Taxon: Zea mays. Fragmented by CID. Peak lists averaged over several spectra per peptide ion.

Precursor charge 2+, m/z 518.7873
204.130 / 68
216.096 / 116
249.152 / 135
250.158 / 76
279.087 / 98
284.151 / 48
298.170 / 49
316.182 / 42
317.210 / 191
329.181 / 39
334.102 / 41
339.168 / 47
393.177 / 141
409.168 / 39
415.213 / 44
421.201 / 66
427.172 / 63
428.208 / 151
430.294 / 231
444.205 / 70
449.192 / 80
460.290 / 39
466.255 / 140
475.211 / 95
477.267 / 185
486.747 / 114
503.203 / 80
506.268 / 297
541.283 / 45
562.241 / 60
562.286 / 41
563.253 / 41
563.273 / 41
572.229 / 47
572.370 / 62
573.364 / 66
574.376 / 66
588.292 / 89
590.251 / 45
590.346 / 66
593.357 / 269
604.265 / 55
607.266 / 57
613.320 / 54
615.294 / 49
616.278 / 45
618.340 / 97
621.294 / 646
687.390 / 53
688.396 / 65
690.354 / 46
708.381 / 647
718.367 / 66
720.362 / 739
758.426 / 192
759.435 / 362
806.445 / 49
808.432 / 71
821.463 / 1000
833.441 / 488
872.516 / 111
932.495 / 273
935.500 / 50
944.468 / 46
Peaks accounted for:
204.130  y2
216.096  b2
317.210  y3
329.181  b3
427.172  b4-NH3
430.294  y4
444.205  b4
466.255  y8-H2O^2+
590.251  b5-NH3
593.357  y5
607.266  b5
690.354  y6-H2O
708.381  y6
720.362  b6
821.463  y7
833.441  b7
932.495  y8-NH3
Putative peptide: SQLDYILGK [very high]
Formula: C47H77N11O15
Monoisotopic mass: 1035.5601 Da
Residues whose order the peaks leave open: S1-Q2, G8-K9